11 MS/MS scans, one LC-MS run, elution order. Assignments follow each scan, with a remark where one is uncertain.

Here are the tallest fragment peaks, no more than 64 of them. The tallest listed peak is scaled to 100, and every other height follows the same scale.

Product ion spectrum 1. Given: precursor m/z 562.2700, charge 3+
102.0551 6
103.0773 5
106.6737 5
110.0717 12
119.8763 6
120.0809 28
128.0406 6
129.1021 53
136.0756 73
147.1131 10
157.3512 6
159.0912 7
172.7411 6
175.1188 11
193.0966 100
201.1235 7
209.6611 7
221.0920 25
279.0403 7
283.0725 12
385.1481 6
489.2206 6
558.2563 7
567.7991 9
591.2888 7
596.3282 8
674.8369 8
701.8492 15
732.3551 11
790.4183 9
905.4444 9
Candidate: GYDDVTKDINEMRK as its M+1 isotope
Confidence: 90%
Monoisotopic mass: 1682.7934 Da | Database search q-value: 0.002 | From protein: Solute carrier family 2, facilitated glucose transporter member 2 (SLC2A2, P11168) | Position in protein: 265-278
Identified fragments:
y1+ 147.1131
y6+ 790.4183
y7+ 905.4444
y9++ 567.7991
y11++ 674.8369
y12++ 732.3551
b2+ 221.0920
y1-H2O+ 129.1021
a2+ 193.0966
internal VT 201.1235
immonium E 102.0551
immonium Y 136.0756

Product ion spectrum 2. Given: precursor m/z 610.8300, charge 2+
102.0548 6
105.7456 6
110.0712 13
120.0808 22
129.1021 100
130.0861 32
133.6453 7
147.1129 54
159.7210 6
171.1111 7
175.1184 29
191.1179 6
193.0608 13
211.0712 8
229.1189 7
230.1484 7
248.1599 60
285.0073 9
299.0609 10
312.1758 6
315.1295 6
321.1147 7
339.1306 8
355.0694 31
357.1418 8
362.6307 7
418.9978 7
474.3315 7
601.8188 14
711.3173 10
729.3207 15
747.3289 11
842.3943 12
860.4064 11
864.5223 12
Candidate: (ac)-EGQFKDIITK
Confidence: 80%
Identified fragments:
y1+ 147.1129
y2+ 248.1599
y4+ 474.3315
y7+ 864.5223
b3+ 357.1418
b6+ 747.3289
b7+ 860.4064
y1-H2O+ 129.1021
y1-NH3+ 130.0861
y2-H2O+ 230.1484
b2-H2O+ 211.0712
b3-H2O+ 339.1306
b6-H2O+ 729.3207
b7-H2O+ 842.3943
precursor-H2O++ 601.8188
internal DI 229.1189
immonium E 102.0548
immonium F 120.0808

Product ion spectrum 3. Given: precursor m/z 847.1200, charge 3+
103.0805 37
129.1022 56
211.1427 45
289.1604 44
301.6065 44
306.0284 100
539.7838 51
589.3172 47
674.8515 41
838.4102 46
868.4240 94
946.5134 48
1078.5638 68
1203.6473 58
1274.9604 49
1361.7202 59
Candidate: SVDNRPQAPLVSASAVNEEVSKIK as its M+1 isotope
Confidence: 60%
Identified fragments:
y8+ 946.5134
y11+ 1203.6473
y13+ 1361.7202
b8+ 868.4240
b10+ 1078.5638
b10++ 539.7838
b11++ 589.3172
y1-H2O+ 129.1022
internal PL 211.1427

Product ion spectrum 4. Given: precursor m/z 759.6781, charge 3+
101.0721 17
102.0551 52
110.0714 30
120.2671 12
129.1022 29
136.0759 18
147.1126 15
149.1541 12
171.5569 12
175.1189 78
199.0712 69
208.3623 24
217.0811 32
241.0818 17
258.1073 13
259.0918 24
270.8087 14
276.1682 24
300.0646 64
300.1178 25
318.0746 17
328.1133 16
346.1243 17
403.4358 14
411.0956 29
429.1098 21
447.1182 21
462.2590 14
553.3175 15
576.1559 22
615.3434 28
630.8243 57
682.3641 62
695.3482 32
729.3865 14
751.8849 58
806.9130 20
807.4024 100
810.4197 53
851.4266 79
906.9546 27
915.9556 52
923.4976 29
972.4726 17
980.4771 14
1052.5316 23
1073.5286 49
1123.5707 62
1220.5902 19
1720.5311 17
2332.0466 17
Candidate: C(pyrocam)SSEEAQLEHAELQEQLHR
Confidence: 70%
Identified fragments:
y1+ 175.1189
y4+ 553.3175
y5+ 682.3641
y6+ 810.4197
y7+ 923.4976
y7++ 462.2590
y8+ 1052.5316
y9+ 1123.5707
y10++ 630.8243
y11++ 695.3482
y12++ 751.8849
y14++ 851.4266
y15++ 915.9556
y16++ 980.4771
b3+ 318.0746
b4+ 447.1182
b5+ 576.1559
y13-H2O++ 806.9130
y13-NH3++ 807.4024
y15-H2O++ 906.9546
b3-H2O+ 300.0646
b4-H2O+ 429.1098
internal SE-H2O 199.0712
internal SE 217.0811
internal EE-H2O 241.0818
internal QE 258.1073
internal EE 259.0918
internal SEE-H2O 328.1133
internal SEE 346.1243
immonium Q 101.0721
immonium E 102.0551
immonium H 110.0714

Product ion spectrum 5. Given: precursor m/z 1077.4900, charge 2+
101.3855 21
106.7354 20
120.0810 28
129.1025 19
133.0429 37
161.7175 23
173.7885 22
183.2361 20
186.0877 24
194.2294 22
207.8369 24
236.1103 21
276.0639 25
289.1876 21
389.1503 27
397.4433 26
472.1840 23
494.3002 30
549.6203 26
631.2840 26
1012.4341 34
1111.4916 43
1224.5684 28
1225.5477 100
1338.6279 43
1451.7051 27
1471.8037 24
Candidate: GQC(cam)DLELINVC(cam)NEN(deam)SLFK
Confidence: 55%
Also possible: GQC(cam)DLELINVC(cam)N(deam)ENSLFK (30%)
These differ only in where the modification sits.
From protein: Clathrin heavy chain 1 (CLTC, Q00610) | Position in protein: 924-941
Identified fragments for the leading candidate:
y4+ 494.3002
y8+ 1012.4341
y9+ 1111.4916
y10+ 1225.5477
y11+ 1338.6279
y12+ 1451.7051
b2+ 186.0877
y1-H2O+ 129.1025
internal C(cam)D 276.0639
immonium F 120.0810
immonium C(cam) 133.0429

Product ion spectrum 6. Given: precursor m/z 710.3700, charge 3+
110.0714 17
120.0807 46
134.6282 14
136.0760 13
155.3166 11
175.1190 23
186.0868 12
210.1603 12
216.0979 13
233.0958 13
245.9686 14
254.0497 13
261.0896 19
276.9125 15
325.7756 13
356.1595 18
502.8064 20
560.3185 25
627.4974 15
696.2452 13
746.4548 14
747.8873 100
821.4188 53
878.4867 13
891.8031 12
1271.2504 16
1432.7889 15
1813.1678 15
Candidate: EMLLFPYDDFQTAILRR as its M+1 isotope
Confidence: 90%
Monoisotopic mass: 2127.0823 Da | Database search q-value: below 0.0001 | From protein: Dedicator of cytokinesis protein 9 (DOCK9, Q9BZ29) | Position in protein: 72-88
Identified fragments:
y1+ 175.1190
y8++ 502.8064
y9++ 560.3185
y12++ 747.8873
y13++ 821.4188
b2+ 261.0896
b3-H2O+ 356.1595
a2+ 233.0958
immonium F 120.0807
immonium Y 136.0760

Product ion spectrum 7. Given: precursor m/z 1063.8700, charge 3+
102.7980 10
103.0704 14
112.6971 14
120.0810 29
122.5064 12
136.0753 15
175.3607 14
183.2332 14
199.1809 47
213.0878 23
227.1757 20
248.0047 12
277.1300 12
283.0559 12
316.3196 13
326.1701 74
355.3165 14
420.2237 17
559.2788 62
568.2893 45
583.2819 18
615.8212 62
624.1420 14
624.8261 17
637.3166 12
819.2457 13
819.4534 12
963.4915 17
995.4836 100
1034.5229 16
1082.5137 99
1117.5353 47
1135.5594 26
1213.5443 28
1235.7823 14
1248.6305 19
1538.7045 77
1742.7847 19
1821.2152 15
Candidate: ILSDEKNYATIVVGFPDLMSPSEVYSWK as its M+1 isotope
Confidence: 90%
Monoisotopic mass: 3187.5788 Da | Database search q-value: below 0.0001 | From protein: von Willebrand factor A domain-containing protein 8 (VWA8, A3KMH1) | Position in protein: 1359-1386
Identified fragments:
y3+ 420.2237
y4+ 583.2819
y8+ 995.4836
y9+ 1082.5137
y10+ 1213.5443
y13+ 1538.7045
y15+ 1742.7847
b2+ 227.1757
b8+ 963.4915
b9+ 1034.5229
b10+ 1135.5594
b10++ 568.2893
b11+ 1248.6305
b11++ 624.8261
b10-H2O+ 1117.5353
b10-H2O++ 559.2788
b11-H2O++ 615.8212
a2+ 199.1809
internal PD 213.0878
internal PDL 326.1701
immonium F 120.0810
immonium Y 136.0753

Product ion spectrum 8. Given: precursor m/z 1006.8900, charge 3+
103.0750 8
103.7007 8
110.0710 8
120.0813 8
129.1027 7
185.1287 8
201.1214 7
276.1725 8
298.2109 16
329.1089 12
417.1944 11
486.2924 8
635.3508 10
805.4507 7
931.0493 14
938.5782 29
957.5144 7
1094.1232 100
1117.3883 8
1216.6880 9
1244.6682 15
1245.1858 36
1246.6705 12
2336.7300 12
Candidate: TSLDLGMIPNDVQGPSLLIDLPVVAQRR as its M+1 isotope
Confidence: 60%
Identified fragments:
y8+ 938.5782
y17++ 931.0493
y20++ 1094.1232
y23++ 1244.6682
b4+ 417.1944
internal SL 201.1214

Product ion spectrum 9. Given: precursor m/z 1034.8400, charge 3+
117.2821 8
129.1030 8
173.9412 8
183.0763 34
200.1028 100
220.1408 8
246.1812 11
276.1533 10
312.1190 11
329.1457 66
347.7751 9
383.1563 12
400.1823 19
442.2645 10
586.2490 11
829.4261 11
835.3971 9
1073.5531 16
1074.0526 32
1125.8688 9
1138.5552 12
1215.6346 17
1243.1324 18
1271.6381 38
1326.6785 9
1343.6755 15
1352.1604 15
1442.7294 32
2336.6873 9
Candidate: AQEAC(cam)GPLEMDSALSVVQNLEKDLQEVK as its M+1 isotope
Confidence: 70%
Also possible: AQEAC(cam)GPLEMDSALSVVQN(deam)LEKDLQEVK (10%)
Identified fragments for the leading candidate:
y2+ 246.1812
y19++ 1073.5531
y22++ 1243.1324
y23++ 1271.6381
b2+ 200.1028
b3+ 329.1457
b4+ 400.1823
y1-H2O+ 129.1030
y11-NH3+ 1326.6785
b2-NH3+ 183.0763
b3-NH3+ 312.1190
b4-NH3+ 383.1563
internal PLEMD 586.2490
y19++ M+1 1074.0526

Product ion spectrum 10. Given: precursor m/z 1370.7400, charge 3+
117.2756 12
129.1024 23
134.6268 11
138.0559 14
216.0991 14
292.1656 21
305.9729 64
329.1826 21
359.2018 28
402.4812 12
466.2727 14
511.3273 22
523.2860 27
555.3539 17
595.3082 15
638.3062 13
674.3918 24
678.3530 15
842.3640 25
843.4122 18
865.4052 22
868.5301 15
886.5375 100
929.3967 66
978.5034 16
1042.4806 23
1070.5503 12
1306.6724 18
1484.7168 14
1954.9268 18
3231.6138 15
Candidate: IVYKPVSVPGPTLETFVGADINTILITN(deam)LLSGM(ox)DYNVK as its M+1 isotope
Confidence: 45%
Also possible: IVYKPVSVPGPTLETFVGADINTILITNLLSGM(ox)DYNVK as its M+2 isotope (15%)
The extra dalton could be deamidation or an isotope peak.
Identified fragments for the leading candidate:
y4+ 523.2860
y5+ 638.3062
y7+ 842.3640
y8+ 929.3967
y9+ 1042.4806
y13+ 1484.7168
b8+ 886.5375
y1-H2O+ 129.1024
b8-H2O+ 868.5301
internal YK 292.1656
internal PGPTLE 595.3082

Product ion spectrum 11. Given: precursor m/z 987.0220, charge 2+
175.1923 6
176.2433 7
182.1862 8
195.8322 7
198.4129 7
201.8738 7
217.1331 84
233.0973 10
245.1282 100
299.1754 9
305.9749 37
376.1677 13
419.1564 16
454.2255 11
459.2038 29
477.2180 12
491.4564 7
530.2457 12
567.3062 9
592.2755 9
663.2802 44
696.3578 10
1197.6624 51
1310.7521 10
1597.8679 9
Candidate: (+26)-AFMTADLPNELIELLEK
Confidence: 40%
Identified fragments:
y10+ 1197.6624
y11+ 1310.7521
y14+ 1597.8679
b2+ 245.1282
b3+ 376.1677
b4+ 477.2180
b6+ 663.2802
b4-H2O+ 459.2038
b5-H2O+ 530.2457
a2+ 217.1331
internal MT 233.0973
internal MTAD 419.1564
internal LPNE 454.2255
internal PNELIE 696.3578

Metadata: Sample source (organism): Homo sapiens. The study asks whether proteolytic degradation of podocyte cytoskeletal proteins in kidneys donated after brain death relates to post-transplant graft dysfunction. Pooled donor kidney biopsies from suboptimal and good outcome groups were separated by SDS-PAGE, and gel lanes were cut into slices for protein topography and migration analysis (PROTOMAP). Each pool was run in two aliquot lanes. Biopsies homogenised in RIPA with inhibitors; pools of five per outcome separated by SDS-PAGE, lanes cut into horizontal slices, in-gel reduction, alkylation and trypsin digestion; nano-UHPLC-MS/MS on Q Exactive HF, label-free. Sample details: run type: fraction series; material: kidney cortex biopsy, pooled; fraction: gel slice 05. Proteolytic enzyme: trypsin. Instrument: Q Exactive HF.